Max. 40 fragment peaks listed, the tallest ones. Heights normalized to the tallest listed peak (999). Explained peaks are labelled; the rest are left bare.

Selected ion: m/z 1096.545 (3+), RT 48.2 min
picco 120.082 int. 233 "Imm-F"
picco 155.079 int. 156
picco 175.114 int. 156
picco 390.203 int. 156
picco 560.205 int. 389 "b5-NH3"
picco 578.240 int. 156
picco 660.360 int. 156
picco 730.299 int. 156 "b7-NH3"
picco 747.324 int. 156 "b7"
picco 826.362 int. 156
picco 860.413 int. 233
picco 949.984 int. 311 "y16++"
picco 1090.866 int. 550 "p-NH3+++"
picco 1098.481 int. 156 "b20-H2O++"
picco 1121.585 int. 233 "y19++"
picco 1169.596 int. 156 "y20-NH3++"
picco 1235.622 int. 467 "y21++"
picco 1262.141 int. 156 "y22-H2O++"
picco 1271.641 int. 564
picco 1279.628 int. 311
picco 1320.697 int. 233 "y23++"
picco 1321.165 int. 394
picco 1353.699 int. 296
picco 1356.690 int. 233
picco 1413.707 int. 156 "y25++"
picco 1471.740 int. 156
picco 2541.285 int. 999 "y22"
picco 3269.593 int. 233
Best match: QAFDDAVADLETLSEDSYKDSTLIMQLLR [0.60]

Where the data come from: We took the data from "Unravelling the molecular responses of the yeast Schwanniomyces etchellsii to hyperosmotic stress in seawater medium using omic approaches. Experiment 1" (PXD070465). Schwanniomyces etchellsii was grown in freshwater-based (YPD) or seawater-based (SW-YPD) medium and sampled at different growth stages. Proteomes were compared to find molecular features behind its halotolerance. Experimental condition: organism: Schwanniomyces etchellsii; strain: CECT 11406; material: yeast cells. Digestion protease: trypsin. The mass spectrometer was TripleTOF 6600+.